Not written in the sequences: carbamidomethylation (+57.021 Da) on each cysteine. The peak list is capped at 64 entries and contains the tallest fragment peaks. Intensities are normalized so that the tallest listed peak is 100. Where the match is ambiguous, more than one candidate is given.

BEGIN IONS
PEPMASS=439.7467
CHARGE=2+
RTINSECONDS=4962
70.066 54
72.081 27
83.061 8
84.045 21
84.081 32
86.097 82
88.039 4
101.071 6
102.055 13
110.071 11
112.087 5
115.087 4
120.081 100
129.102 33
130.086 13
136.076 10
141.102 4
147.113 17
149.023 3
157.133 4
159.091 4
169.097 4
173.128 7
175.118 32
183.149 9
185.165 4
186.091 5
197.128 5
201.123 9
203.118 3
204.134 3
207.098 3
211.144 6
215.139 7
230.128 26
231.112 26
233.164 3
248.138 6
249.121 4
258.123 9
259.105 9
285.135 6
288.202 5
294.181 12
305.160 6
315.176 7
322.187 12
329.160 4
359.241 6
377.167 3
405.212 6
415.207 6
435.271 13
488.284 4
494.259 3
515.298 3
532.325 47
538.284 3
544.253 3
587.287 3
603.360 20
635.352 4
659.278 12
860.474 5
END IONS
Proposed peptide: QFAPLFR
Conf.: 0.99
PTMs: none
Chemical formula: C43H63N11O9
Calculated mass: 877.4810 Da
Taxon: Schistosoma mansoni
Precursor neutral mass: 877.479 Da
Peak identities: [(175.12, "y(1) +R"), (322.19, "y(2) +F"), (435.27, "y(3) +L"), (532.33, "y(4) +P"), (603.36, "y(5) +A"), (305.16, "y(2)-NH3"), (515.30, "y(4)-NH3"), (258.12, "b(2)-H2O"), (259.11, "b(2)-NH3"), (329.16, "b(3)-H2O"), (101.07, "a(1)"), (248.14, "a(2)"), (141.10, "int AP-CO"), (169.10, "int AP"), (183.15, "int PL-CO"), (211.14, "int PL"), (70.07, "P immonium"), (84.05, "Q-NH3 immonium"), (86.10, "L/I immonium"), (112.09, "R-NH3 immonium"), (120.08, "F immonium")]

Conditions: The analysed material came from Schistosoma mansoni. Experimental condition: material: male posterior third (back end); time: adult, 45 days after mouse infection; sex: male. Enzyme used for proteolysis: trypsin.